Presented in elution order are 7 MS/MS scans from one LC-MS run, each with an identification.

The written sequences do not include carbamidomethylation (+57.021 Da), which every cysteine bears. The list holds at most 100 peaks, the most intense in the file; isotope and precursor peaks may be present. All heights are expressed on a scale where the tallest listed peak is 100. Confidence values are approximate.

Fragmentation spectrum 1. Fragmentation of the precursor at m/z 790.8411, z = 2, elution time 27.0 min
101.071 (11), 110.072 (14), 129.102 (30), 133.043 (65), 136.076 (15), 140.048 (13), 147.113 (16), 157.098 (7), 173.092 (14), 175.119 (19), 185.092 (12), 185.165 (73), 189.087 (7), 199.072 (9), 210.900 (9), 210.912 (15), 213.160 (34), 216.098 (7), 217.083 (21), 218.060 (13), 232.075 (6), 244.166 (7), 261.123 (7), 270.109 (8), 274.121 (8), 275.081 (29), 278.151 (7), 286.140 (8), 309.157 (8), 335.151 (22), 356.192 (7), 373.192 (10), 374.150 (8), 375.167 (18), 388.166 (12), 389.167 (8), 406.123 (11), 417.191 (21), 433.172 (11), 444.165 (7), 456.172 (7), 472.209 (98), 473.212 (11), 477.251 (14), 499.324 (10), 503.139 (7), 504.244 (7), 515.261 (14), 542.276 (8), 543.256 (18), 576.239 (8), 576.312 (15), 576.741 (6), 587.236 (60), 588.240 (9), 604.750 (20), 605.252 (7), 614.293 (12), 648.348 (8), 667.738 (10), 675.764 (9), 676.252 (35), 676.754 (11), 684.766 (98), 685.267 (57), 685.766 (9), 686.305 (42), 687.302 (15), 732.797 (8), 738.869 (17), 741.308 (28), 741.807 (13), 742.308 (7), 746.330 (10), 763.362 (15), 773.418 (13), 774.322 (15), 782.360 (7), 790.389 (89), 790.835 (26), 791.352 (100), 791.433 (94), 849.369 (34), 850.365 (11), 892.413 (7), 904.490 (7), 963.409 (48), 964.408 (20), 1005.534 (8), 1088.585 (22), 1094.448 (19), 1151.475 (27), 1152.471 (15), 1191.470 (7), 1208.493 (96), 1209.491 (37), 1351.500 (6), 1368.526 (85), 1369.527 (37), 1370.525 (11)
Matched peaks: 110.072 [imm. H] | 133.043 [imm. C(cam)] | 136.076 [imm. Y] | 175.119 [y1] | 185.165 [a2] | 213.160 [b2] | 218.060 [int(CG)] | 274.121 [int(LC)] | 275.081 [int(CGG)] | 335.151 [y2] | 373.192 [b3] | 388.166 [int(LCGG)] | 406.123 [int(CGGM)] | 472.209 [y3] | 473.212 [y3 iso1] | 576.239 [y9²⁺] | 576.741 [y9²⁺ iso1] | 587.236 [y4] | 588.240 [y4 iso1] | 604.750 [y10²⁺] | 605.252 [y10²⁺ iso1] | 675.764 [y11-H2O²⁺] | 676.252 [y11-NH3²⁺] | 676.754 [y11-NH3²⁺ iso1] | 684.766 [y11²⁺] | 685.267 [y11²⁺ iso1] | 685.766 [y11²⁺ iso2] | 686.305 [y5] | 687.302 [y5 iso1] | 732.797 [y12-NH3²⁺] | 741.308 [y12²⁺] | 741.807 [y12²⁺ iso1] | 742.308 [y12²⁺ iso2] | 849.369 [y6] | 850.365 [y6 iso1] | 963.409 [y7] | 964.408 [y7 iso1] | 1094.448 [y8] | 1151.475 [y9] | 1152.471 [y9 iso1] | 1191.470 [y10-NH3] | 1208.493 [y10] | 1209.491 [y10 iso1] | 1351.500 [y11-NH3] | 1368.526 [y11] | 1369.527 [y11 iso1] | 1370.525 [y11 iso2]
Match: VLCGGMNYVDHCR
Estimated probability: 99%
Alternative assignments: -

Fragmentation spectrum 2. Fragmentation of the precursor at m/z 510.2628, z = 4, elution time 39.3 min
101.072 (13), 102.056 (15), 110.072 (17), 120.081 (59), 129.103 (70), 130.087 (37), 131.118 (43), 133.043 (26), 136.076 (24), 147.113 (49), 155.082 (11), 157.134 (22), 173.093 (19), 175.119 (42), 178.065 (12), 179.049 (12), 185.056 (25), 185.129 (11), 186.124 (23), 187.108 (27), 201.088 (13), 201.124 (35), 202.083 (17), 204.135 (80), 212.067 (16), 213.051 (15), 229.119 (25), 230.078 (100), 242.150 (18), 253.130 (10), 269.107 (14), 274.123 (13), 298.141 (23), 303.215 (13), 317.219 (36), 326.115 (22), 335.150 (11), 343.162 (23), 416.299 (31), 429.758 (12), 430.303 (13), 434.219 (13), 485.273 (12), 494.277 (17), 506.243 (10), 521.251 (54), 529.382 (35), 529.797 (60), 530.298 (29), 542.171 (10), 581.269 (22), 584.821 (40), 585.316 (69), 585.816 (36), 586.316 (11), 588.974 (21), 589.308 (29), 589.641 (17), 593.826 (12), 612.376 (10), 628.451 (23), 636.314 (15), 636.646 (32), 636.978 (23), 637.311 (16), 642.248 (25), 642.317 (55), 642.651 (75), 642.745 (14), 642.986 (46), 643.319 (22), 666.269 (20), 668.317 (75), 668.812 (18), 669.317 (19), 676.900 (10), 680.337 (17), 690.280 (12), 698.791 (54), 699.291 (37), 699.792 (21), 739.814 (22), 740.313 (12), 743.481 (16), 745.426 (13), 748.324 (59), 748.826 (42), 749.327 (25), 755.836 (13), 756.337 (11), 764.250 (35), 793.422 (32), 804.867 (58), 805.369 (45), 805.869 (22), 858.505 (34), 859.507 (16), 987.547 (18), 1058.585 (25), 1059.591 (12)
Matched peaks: 102.056 [imm. E] | 110.072 [imm. H] | 129.103 [y1-H2O] | 130.087 [y1-NH3] | 133.043 [imm. C(cam)] | 147.113 [y1] | 186.124 [y2-H2O] | 187.108 [y2-NH3] | 204.135 [y2] | 274.123 [b2] | 317.219 [y3] | 343.162 [int(ENV)] | 430.303 [y4] | 542.171 [int(CDHE)] | 588.974 [y15³⁺] | 589.308 [y15³⁺ iso1] | 589.641 [y15³⁺ iso2] | 612.376 [y11²⁺] | 642.317 [y16³⁺] | 642.651 [y16³⁺ iso1] | 642.986 [y16³⁺ iso2] | 643.319 [y16³⁺ iso3] | 676.900 [y12²⁺] | 690.280 [b11-NH3²⁺] | 698.791 [b11²⁺] | 699.291 [b11²⁺ iso1] | 699.792 [b11²⁺ iso2] | 745.426 [y13²⁺] | 804.867 [b13²⁺] | 805.369 [b13²⁺ iso1] | 805.869 [b13²⁺ iso2]
Match: LCCDHENVRPDIVILGK
Estimated probability: 99%
Alternative assignments: -

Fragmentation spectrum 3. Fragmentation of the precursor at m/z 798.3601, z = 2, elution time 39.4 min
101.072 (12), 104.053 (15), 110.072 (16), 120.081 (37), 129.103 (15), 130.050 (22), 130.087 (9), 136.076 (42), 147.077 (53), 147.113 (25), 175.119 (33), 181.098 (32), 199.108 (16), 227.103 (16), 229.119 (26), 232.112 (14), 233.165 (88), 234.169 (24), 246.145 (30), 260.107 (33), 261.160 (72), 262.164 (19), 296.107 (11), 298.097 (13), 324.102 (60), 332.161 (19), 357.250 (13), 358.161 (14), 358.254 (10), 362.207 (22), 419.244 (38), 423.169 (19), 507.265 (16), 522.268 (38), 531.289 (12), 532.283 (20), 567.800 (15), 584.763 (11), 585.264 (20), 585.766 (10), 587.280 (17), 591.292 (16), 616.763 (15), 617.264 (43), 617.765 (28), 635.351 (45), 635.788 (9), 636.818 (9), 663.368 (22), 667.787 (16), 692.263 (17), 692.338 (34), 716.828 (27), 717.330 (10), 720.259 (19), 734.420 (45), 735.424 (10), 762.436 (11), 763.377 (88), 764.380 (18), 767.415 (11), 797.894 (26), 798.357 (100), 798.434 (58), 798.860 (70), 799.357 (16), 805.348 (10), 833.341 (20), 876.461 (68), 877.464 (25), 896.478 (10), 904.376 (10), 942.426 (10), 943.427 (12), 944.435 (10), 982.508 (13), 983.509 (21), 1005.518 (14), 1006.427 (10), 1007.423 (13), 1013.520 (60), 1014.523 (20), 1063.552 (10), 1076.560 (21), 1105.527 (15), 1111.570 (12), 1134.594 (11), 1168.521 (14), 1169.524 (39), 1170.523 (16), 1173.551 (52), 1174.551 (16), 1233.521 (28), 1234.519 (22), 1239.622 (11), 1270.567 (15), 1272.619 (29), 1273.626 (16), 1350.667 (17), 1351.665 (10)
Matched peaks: 104.053 [imm. M] | 110.072 [imm. H] | 136.076 [imm. Y] | 175.119 [y1] | 296.107 [a2] | 324.102 [b2] | 419.244 [y3] | 423.169 [b3] | 507.265 [y9²⁺] | 587.280 [y10²⁺] | 591.292 [y5] | 636.818 [y11²⁺] | 692.263 [a5] | 692.338 [y6] | 716.828 [y12²⁺] | 717.330 [y12²⁺ iso1] | 720.259 [b5] | 763.377 [y7] | 764.380 [y7 iso1] | 798.357 [precursor²⁺] | 798.860 [precursor²⁺ iso1] | 799.357 [precursor²⁺ iso2] | 805.348 [a6] | 833.341 [b6] | 876.461 [y8] | 877.464 [y8 iso1] | 904.376 [b7] | 1013.520 [y9] | 1014.523 [y9 iso1] | 1173.551 [y10] | 1174.551 [y10 iso1] | 1272.619 [y11] | 1273.626 [y11 iso1]
Match: YCVCHLATGDMLR
Estimated probability: 99%
Alternative assignments: -

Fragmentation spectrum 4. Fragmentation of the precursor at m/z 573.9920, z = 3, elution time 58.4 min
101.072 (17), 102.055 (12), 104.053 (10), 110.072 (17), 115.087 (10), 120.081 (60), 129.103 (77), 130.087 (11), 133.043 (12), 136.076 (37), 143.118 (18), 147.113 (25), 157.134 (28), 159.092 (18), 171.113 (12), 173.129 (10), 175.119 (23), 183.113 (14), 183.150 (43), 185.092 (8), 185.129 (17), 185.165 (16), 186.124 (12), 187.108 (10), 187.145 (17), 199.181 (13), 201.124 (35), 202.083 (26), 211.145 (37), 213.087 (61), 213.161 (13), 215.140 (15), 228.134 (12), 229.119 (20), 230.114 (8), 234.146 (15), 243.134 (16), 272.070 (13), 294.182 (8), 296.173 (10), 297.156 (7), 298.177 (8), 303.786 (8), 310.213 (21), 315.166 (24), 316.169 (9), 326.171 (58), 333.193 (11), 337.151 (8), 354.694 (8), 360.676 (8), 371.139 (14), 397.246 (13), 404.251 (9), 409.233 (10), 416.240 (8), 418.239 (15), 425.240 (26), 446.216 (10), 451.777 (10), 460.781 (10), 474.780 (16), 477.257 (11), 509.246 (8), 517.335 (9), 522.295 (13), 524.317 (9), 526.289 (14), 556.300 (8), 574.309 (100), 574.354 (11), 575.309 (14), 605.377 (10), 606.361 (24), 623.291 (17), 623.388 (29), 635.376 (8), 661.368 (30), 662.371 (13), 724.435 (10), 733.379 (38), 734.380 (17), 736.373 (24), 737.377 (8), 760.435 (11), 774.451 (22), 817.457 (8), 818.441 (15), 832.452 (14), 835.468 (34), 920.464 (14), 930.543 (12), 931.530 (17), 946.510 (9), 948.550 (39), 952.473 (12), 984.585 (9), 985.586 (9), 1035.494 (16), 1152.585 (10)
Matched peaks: 110.072 [imm. H] | 129.103 [y1-H2O] | 130.087 [y1-NH3] | 147.113 [y1] | 159.092 [imm. W] | 228.134 [b2] | 297.156 [b3-H2O] | 315.166 [b3] | 316.169 [b3 iso1] | 333.193 [y2] | 509.246 [b5] | 606.361 [y11²⁺] | 623.291 [b6] | 661.368 [y6] | 662.371 [y6 iso1] | 736.373 [b7] | 737.377 [b7 iso1] | 774.451 [y7] | 946.510 [b9] | 984.585 [y9] | 985.586 [y9 iso1]
Match: LNSGHNIPLLGLGTWK
Estimated probability: 99%
Alternative assignments: -

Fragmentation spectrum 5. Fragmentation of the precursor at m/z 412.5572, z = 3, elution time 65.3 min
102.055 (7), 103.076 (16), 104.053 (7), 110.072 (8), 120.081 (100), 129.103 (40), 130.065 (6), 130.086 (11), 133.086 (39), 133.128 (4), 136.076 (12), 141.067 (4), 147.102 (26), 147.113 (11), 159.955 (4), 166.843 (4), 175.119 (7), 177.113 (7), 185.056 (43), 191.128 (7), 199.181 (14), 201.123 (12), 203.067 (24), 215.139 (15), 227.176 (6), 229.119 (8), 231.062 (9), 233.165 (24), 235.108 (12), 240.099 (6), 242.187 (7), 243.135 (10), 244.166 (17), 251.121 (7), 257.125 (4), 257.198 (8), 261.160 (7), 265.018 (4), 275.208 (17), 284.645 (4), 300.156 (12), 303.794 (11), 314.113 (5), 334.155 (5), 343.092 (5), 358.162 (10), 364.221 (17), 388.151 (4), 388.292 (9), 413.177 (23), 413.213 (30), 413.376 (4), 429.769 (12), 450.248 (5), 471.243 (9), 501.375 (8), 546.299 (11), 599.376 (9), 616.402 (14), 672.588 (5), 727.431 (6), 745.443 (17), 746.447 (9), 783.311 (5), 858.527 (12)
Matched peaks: 102.055 [imm. E] | 120.081 [imm. F] | 129.103 [y1-H2O] | 130.086 [y1-NH3] | 147.113 [y1] | 203.067 [a2] | 231.062 [b2] | 257.198 [y2-H2O] | 275.208 [y2] | 358.162 [int(LED)] | 364.221 [y6-H2O²⁺] | 388.292 [y3] | 429.769 [y7²⁺] | 471.243 [int(LEDL)] | 501.375 [y4] | 599.376 [y5-NH3] | 616.402 [y5] | 727.431 [y6-H2O] | 745.443 [y6] | 746.447 [y6 iso1] | 858.527 [y7]
Match: DDFLEDLIKK
Estimated probability: 99%
Alternative assignments: -

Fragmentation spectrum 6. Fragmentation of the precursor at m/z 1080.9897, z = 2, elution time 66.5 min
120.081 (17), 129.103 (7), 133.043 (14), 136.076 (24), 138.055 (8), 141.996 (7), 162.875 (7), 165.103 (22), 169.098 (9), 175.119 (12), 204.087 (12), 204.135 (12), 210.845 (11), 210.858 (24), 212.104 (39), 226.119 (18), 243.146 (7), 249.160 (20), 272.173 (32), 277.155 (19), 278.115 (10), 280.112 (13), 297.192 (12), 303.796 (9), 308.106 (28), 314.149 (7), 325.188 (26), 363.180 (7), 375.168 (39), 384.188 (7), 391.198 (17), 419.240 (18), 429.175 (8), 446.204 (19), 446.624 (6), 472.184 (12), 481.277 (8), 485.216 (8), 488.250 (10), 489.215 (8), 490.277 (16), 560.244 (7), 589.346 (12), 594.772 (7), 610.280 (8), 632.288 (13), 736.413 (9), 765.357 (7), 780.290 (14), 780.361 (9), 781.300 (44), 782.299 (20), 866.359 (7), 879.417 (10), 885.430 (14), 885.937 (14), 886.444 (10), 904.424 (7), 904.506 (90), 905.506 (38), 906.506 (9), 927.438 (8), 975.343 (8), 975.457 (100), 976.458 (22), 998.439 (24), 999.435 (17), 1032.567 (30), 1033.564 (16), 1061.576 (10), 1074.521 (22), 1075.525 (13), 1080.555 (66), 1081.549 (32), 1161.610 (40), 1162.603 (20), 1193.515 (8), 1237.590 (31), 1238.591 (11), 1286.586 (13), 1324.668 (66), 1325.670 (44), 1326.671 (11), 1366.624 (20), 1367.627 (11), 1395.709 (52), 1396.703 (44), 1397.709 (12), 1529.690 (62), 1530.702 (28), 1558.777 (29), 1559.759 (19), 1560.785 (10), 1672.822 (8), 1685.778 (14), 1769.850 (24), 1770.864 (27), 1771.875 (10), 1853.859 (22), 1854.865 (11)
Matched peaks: 120.081 [imm. F] | 133.043 [imm. C(cam)] | 136.076 [imm. Y] | 175.119 [y1] | 226.119 [int(PAG)] | 280.112 [a2] | 308.106 [b2] | 325.188 [int(PAGV)] | 363.180 [y3] | 391.198 [int(AGVY)] | 488.250 [int(PAGVY)] | 632.288 [b6] | 765.357 [y13²⁺] | 927.438 [y17²⁺] | 975.457 [y9] | 976.458 [y9 iso1] | 998.439 [y18-H2O²⁺] | 1074.521 [y10] | 1075.525 [y10 iso1] | 1237.590 [y11] | 1238.591 [y11 iso1] | 1366.624 [y12] | 1367.627 [y12 iso1] | 1529.690 [y13] | 1530.702 [y13 iso1] | 1685.778 [y15] | 1853.859 [y17] | 1854.865 [y17 iso1]
Match: FCPAGVYEYVPLESGEGMR
Estimated probability: 99%
Alternative assignments: -

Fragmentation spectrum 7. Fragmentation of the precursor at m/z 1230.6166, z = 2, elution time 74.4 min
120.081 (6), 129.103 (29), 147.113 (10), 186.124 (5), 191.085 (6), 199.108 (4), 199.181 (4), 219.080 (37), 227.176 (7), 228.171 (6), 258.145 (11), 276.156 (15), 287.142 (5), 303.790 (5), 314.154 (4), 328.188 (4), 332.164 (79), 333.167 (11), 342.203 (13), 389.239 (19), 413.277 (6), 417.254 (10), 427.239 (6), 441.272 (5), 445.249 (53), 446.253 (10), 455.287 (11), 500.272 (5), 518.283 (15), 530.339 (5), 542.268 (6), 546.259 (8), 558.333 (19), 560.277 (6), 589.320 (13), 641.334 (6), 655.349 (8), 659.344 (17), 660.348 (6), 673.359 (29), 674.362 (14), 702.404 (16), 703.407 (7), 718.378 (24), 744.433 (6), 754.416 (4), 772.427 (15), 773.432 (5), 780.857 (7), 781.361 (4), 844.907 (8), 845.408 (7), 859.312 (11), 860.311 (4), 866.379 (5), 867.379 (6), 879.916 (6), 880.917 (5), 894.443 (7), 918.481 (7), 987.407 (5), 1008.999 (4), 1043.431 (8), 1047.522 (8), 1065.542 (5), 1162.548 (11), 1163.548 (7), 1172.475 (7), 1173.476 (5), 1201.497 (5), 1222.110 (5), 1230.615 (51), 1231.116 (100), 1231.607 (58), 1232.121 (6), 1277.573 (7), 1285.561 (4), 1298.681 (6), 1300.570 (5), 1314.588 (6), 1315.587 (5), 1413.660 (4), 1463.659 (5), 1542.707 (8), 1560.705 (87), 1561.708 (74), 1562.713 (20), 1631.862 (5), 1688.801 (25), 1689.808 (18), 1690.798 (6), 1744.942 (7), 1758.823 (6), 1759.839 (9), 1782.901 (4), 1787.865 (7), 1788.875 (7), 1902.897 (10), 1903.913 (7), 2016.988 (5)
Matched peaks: 129.103 [y1-H2O] | 147.113 [y1] | 191.085 [a2] | 199.181 [int(II-CO)] | 219.080 [b2] | 227.176 [int(II)] | 228.171 [int(VK)] | 258.145 [y2-H2O] | 276.156 [y2] | 314.154 [b3-H2O] | 328.188 [int(LDV)] | 332.164 [b3] | 333.167 [b3 iso1] | 342.203 [int(ILD)] | 389.239 [y3] | 417.254 [a4] | 427.239 [b4-H2O] | 441.272 [int(ILDV)] | 445.249 [b4] | 446.253 [b4 iso1] | 455.287 [int(IILD)] | 500.272 [y4-H2O] | 518.283 [y4] | 530.339 [a5] | 558.333 [b5] | 589.320 [y5] | 641.334 [b11-NH3²⁺] | 655.349 [b6-H2O] | 673.359 [b6] | 674.362 [b6 iso1] | 702.404 [y6] | 703.407 [y6 iso1] | 744.433 [a7] | 754.416 [b7-H2O] | 772.427 [b7] | 773.432 [b7 iso1] | 780.857 [y13²⁺] | 781.361 [y13²⁺ iso1] | 844.907 [y14²⁺] | 845.408 [y14²⁺ iso1] | 879.916 [b15²⁺] | 894.443 [y15²⁺] | 918.481 [y8] | 1047.522 [y9] | 1162.548 [y10] | 1163.548 [y10 iso1] | 1222.110 [precursor-NH3²⁺] | 1230.615 [precursor²⁺] | 1231.116 [precursor²⁺ iso1] | 1277.573 [y11] | 1298.681 [b11] | 1463.659 [y12] | 1542.707 [y13-H2O] | 1560.705 [y13] | 1561.708 [y13 iso1] | 1562.713 [y13 iso2] | 1688.801 [y14] | 1689.808 [y14 iso1] | 1690.798 [y14 iso2] | 1758.823 [b15] | 1759.839 [b15 iso1] | 1787.865 [y15] | 1788.875 [y15 iso1] | 1902.897 [y16] | 1903.913 [y16 iso1]
Match: SMIILDVKPWDDETDLAEIEK
Estimated probability: 99%
Alternative assignments: -

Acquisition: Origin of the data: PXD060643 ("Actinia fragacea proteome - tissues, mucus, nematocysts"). The analysed material came from Actinia fragacea. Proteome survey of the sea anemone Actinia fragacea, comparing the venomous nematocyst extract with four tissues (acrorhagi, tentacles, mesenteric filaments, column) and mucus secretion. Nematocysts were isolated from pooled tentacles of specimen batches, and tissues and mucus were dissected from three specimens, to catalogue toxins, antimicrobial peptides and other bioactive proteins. Sample details: extract: SDT buffer protein extract, trypsin digest. The protein sample was treated with trypsin for digestion. Fragmentation: HCD; instrument: Q Exactive HF.